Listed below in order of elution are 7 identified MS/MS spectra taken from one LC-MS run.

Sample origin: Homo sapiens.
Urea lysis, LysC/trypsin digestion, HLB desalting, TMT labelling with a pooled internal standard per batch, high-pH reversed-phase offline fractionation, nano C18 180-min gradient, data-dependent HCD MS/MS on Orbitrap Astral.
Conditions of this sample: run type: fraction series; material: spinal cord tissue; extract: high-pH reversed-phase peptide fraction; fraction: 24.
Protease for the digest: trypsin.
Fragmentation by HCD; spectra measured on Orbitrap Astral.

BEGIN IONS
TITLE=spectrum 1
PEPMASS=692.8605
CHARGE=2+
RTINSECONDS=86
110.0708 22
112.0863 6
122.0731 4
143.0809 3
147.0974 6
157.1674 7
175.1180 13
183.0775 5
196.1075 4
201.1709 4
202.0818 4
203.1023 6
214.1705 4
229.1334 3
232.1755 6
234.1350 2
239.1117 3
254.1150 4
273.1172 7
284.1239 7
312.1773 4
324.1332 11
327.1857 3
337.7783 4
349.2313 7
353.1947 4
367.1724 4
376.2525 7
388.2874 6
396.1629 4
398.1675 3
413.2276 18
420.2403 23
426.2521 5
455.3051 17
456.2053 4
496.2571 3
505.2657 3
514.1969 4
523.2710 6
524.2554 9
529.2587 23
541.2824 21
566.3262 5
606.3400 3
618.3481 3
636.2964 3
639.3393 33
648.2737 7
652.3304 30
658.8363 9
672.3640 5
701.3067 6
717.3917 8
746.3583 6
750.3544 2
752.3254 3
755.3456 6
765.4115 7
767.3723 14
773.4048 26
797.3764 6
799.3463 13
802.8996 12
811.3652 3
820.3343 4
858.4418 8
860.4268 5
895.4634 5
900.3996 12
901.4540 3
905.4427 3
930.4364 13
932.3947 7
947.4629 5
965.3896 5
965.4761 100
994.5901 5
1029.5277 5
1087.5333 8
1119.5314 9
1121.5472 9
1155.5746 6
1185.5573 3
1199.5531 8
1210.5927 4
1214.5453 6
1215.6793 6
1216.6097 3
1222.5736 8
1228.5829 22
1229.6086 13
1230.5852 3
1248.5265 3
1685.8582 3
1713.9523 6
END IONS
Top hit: (tmtpro)-DPTPEQTHR (98%)
Modified residues: a TMTpro tag on the N-terminus
Taxon: Homo sapiens
Observed mass: 1383.706 Da
Order not fixed by the main ion series: P2-T3, P4-E5
Peak identities: {"Imm-H": 110.0708, "Imm-R-17": 112.0863, "y1": 175.1180, "y2": 312.1773, "QTH internal": 367.1724, "y3": 413.2276, "b1": 420.2403, "TPEQ internal": 456.2053, "y4-18": 523.2710, "y4-17": 524.2554, "y4": 541.2824, "b3": 618.3481, "y6-17": 750.3544, "y6": 767.3723, "y8-18": 947.4629, "y8": 965.4761, "b8": 1210.5927}

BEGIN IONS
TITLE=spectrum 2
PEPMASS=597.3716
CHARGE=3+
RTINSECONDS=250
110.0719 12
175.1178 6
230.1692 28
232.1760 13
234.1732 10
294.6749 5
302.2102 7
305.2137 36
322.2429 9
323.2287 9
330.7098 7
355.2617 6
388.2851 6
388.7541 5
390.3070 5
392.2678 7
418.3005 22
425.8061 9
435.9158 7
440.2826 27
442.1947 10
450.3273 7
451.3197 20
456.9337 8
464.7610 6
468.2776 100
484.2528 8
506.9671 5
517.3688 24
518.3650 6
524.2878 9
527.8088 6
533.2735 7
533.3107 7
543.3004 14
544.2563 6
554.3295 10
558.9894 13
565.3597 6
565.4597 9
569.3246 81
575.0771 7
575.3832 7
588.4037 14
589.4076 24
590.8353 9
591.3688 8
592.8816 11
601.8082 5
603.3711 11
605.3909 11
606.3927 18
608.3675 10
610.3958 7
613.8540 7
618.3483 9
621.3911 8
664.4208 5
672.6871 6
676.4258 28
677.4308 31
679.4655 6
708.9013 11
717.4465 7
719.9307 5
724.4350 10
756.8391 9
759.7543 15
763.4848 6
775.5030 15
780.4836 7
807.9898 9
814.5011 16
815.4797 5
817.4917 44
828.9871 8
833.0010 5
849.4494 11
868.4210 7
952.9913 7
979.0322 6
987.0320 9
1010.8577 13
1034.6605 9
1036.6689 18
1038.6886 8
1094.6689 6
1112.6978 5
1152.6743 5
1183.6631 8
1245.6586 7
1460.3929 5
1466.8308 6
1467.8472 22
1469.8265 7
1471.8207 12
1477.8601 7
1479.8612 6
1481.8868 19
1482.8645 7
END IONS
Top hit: (tmtpro)-K(tmtpro)LSEC(cam)LK(tmtpro) (90%)
Modified residues: a TMTpro tag on the N-terminus, a TMTpro tag on K1, carbamidomethylation on C5 and a TMTpro tag on K7
Taxon: Homo sapiens
Observed mass: 1789.093 Da
Order not fixed by the main ion series: K1-L2, S3-E4
Peak identities: {"intact tag": 305.2137, "b2(2+)": 425.8061, "y1": 451.3197, "prec-18(3+)": 591.3688, "b5(2+)": 613.8540, "y3": 724.4350}

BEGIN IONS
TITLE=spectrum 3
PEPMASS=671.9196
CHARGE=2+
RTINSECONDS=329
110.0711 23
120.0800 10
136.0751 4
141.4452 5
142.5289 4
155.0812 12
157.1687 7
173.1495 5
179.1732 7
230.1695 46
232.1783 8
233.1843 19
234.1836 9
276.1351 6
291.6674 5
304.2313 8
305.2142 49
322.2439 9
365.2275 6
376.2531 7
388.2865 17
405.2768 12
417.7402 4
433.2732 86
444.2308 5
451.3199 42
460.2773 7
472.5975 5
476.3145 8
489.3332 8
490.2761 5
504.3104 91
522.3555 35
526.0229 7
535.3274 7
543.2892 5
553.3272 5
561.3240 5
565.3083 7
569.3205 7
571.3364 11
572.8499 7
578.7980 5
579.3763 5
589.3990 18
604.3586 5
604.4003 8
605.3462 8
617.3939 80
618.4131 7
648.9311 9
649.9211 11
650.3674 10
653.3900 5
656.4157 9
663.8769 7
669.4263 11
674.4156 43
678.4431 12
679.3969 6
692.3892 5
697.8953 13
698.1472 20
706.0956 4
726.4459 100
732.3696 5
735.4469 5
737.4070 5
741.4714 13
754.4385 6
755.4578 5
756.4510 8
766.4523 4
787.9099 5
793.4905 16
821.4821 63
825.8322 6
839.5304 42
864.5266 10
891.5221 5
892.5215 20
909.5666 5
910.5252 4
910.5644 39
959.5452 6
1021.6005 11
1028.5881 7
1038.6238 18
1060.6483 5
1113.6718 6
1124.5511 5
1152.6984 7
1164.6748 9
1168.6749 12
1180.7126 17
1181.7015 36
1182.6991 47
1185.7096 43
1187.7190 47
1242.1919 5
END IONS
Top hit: (tmtpro)-QALGFAK(tmtpro) (99%)
Modified residues: a TMTpro tag on the N-terminus and a TMTpro tag on K7
Observed mass: 1341.825 Da
Order not fixed by the main ion series: none
Peak identities: {"Imm-F": 120.0800, "GFA internal": 276.1351, "intact tag": 305.2142, "a1": 405.2768, "b1": 433.2732, "y1": 451.3199, "a2": 476.3145, "b2": 504.3104, "y2": 522.3555, "a3": 589.3990, "b3": 617.3939, "y3": 669.4263, "b4": 674.4156, "y4": 726.4459, "a5": 793.4905, "b5": 821.4821, "y5": 839.5304, "a6": 864.5266, "b6": 892.5215, "y6": 910.5644}

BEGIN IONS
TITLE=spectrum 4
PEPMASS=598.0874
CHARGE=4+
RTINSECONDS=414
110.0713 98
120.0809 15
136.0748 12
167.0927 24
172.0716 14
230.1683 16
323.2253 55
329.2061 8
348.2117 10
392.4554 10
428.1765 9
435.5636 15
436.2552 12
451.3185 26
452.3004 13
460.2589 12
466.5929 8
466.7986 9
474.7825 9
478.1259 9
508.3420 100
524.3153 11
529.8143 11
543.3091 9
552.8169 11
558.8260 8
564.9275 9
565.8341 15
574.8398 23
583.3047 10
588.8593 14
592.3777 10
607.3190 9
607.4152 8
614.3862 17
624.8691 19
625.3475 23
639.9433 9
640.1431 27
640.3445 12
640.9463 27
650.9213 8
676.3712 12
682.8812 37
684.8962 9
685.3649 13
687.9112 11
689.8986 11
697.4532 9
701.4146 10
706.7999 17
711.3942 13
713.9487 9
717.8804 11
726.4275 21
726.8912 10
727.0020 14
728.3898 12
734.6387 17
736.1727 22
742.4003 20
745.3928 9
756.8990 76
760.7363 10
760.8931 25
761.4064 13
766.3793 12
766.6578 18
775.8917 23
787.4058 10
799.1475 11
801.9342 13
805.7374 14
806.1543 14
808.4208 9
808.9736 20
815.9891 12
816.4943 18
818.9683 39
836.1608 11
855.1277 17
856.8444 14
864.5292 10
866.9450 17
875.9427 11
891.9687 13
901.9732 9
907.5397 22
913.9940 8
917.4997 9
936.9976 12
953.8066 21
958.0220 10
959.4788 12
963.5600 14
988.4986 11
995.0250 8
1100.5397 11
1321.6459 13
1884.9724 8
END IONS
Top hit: (tmtpro)-QRPYVVTFC(cam)GVNGVGK(tmtpro) (99%)
Modified residues: a TMTpro tag on the N-terminus, carbamidomethylation on C9 and a TMTpro tag on K16
Taxon: Homo sapiens
Observed mass: 2388.320 Da
Order not fixed by the main ion series: Q1-V5, F8-C9, V11-G13
Peak identities: {"Imm-F": 120.0809, "Imm-Y": 136.0748, "y1": 451.3185, "b5(2+)": 474.7825, "y2": 508.3420, "b6(2+)": 524.3153, "b7-18(2+)": 565.8341, "b7(2+)": 574.8398, "y3": 607.4152, "b9(2+)": 728.3898, "b10(2+)": 756.8990, "b13(2+)": 891.9687}

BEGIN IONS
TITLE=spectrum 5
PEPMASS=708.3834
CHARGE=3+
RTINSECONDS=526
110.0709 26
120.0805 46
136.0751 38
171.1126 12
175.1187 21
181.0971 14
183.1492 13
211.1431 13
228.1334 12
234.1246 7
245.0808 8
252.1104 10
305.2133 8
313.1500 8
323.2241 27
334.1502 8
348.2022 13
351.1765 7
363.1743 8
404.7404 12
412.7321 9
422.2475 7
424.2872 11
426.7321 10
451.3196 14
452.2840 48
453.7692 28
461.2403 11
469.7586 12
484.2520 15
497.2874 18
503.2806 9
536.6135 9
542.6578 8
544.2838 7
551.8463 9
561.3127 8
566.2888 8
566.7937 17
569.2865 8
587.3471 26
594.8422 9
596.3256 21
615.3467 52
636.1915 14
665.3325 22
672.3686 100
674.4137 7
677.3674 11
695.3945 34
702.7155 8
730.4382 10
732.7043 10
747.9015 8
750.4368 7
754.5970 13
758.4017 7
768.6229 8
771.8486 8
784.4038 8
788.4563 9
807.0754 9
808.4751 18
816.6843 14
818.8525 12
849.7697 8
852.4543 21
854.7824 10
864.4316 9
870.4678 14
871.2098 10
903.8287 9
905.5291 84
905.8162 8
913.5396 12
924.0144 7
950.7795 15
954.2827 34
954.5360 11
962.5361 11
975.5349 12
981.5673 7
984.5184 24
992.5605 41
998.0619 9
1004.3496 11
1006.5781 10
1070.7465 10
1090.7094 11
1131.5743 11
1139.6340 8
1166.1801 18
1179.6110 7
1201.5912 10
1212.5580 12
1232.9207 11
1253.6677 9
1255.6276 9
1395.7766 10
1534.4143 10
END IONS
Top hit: (tmtpro)-FYGPTNFSPIVNHVAR (99%)
Modified residues: a TMTpro tag on the N-terminus
Taxon: Homo sapiens
Observed mass: 2122.128 Da
Order not fixed by the main ion series: P4-T5, N12-A15
Peak identities: {"Imm-H": 110.0709, "Imm-F": 120.0805, "Imm-Y": 136.0751, "VA internal": 171.1126, "y1": 175.1187, "PI-28 internal": 183.1492, "PI internal": 211.1431, "NH internal": 252.1104, "intact tag": 305.2133, "PTN internal": 313.1500, "y6(2+)": 348.2022, "VNH internal": 351.1765, "y7(2+)": 404.7404, "a1": 424.2872, "b1": 452.2840, "y10-18(2+)": 561.3127, "a2": 587.3471, "y5": 596.3256, "b2": 615.3467, "b3": 672.3686, "y6": 695.3945, "prec-17(3+)": 702.7155, "y7": 808.4751, "b5-18": 852.4543, "b5": 870.4678, "y8": 905.5291, "y9-17": 975.5349, "b6": 984.5184, "y9": 992.5605, "b7": 1131.5743, "y10": 1139.6340, "b8-17": 1201.5912, "y11": 1253.6677}

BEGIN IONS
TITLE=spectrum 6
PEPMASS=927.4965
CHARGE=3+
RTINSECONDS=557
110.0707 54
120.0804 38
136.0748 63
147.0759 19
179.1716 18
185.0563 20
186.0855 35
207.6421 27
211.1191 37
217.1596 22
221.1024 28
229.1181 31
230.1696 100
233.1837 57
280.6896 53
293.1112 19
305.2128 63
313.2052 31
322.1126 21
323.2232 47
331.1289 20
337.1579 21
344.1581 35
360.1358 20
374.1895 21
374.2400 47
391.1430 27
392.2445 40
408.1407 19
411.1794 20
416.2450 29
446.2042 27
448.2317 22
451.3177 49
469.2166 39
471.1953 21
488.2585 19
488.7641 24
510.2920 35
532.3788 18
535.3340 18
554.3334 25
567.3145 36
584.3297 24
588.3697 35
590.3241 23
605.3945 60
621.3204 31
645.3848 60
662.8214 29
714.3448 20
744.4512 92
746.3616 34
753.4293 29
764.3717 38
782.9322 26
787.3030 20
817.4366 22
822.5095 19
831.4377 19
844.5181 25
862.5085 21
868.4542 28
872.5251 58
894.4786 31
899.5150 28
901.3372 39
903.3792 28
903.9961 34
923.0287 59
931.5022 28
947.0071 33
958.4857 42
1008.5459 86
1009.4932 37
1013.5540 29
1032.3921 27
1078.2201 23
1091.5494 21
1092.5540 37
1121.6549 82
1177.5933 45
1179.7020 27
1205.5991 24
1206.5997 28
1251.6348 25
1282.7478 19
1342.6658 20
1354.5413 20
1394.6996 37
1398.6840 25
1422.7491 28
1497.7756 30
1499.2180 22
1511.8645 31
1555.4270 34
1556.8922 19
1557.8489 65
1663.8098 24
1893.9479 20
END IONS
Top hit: (tmtpro)-SPVGVQPILNEHTFC(cam)AGMSK(tmtpro) (90%)
Modified residues: a TMTpro tag on the N-terminus, carbamidomethylation on C15 and a TMTpro tag on K20
Taxon: Homo sapiens
Observed mass: 2779.468 Da
Order not fixed by the main ion series: P2-V3, P7-E11, T13-S19
Peak identities: {"Imm-H": 110.0707, "Imm-F": 120.0804, "intact tag": 305.2128, "b1": 392.2445, "y1": 451.3177, "b3": 588.3697, "b4": 645.3848, "y9-18(2+)": 662.8214, "b5": 744.4512, "a6": 844.5181, "b6": 872.5251, "b14-17(2+)": 903.9961, "y8": 1205.5991, "y8 13C": 1206.5997, "y9": 1342.6658, "b12-18": 1557.8489}

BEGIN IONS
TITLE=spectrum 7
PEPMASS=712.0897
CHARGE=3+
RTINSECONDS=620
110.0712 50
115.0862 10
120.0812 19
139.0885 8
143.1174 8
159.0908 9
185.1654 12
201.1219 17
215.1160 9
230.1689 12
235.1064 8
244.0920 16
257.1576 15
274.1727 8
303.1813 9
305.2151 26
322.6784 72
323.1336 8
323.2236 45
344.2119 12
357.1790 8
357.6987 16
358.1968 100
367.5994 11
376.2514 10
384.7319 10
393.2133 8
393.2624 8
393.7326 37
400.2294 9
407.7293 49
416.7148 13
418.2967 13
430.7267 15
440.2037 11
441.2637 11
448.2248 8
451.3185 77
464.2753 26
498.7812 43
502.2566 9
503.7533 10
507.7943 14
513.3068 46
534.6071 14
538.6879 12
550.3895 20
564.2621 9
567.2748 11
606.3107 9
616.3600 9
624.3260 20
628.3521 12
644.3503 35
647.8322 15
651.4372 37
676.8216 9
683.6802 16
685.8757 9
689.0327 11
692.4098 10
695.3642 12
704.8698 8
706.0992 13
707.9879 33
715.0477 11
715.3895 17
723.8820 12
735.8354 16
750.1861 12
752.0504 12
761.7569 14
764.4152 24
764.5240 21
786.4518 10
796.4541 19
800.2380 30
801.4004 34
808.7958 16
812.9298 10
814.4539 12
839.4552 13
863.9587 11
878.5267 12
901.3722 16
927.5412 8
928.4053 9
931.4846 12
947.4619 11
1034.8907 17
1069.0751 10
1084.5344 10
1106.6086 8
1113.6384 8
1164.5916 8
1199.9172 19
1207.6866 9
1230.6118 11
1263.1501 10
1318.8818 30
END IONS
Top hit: (tmtpro)-AHMAVLSIQDLTVK(tmtpro) (99%)
Modified residues: a TMTpro tag on the N-terminus and a TMTpro tag on K14
Taxon: Homo sapiens
Observed mass: 2133.247 Da
Order not fixed by the main ion series: I8-Q9
Peak identities: {"Imm-H": 110.0712, "LS internal": 201.1219, "QD internal": 244.0920, "b2(2+)": 257.1576, "intact tag": 305.2151, "b3(2+)": 322.6784, "IQD internal": 357.1790, "b4(2+)": 358.1968, "b1": 376.2514, "b5(2+)": 407.7293, "y1": 451.3185, "b6(2+)": 464.2753, "b7-18(2+)": 498.7812, "b7(2+)": 507.7943, "b2": 513.3068, "y2": 550.3895, "a3": 616.3600, "b9(2+)": 628.3521, "b3": 644.3503, "y3": 651.4372, "b10(2+)": 685.8757, "b4": 715.3895, "y4": 764.5240, "b5-18": 796.4541, "b5": 814.4539, "b6": 927.5412}